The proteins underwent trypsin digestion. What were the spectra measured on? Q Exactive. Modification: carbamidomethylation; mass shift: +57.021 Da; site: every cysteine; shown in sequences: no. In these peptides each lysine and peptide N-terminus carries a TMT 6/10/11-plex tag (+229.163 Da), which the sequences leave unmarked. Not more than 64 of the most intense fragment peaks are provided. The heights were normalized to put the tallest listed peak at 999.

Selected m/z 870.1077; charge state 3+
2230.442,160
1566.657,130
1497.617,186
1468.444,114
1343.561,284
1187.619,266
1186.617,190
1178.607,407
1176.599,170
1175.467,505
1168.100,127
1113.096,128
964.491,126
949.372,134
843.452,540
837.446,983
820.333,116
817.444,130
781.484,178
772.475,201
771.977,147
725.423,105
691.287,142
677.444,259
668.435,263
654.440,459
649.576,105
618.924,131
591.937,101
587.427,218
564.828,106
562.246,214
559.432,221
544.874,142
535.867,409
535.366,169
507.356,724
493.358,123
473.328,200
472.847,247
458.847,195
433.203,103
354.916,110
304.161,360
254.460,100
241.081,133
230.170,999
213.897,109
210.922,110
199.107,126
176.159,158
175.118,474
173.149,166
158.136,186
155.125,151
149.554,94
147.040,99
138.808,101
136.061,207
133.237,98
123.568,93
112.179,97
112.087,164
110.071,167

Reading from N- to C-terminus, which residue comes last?
R (arginine).

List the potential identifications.
KKS(+79.97)GPPAPEEEEEEER [almost certain, 99%]

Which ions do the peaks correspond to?
230.170 tag ion, 837.446 parent-H3PO4³⁺, 507.356 b(3)-H3PO4²⁺, 1175.467 y(9), 175.118 y(1), 535.867 b(4)-H3PO4²⁺, 304.161 y(2), 1343.561 y(11), 668.435 b(7)-H3PO4²⁺, 472.847 b(2)²⁺, 559.432 a(1), 587.427 b(1), 562.246 y(4), 1497.617 y(13), 781.484 b(9)-H3PO4²⁺, 112.087 R-NH3 immonium, 691.287 y(5), 949.372 y(7), 1566.657 y(14)-H3PO4, 820.333 y(6), 433.203 y(3)

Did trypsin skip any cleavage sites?
2 (after K1 and K2).

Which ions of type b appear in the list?
b1 and b2.

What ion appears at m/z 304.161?
Peak m/z 304.161 -> y(2): the last 2 residues (ER), charge 1+.

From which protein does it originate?
Sister chromatid cohesion protein PDS5 homolog B (PDS5B, Q9NTI5), residues 1317 to 1332.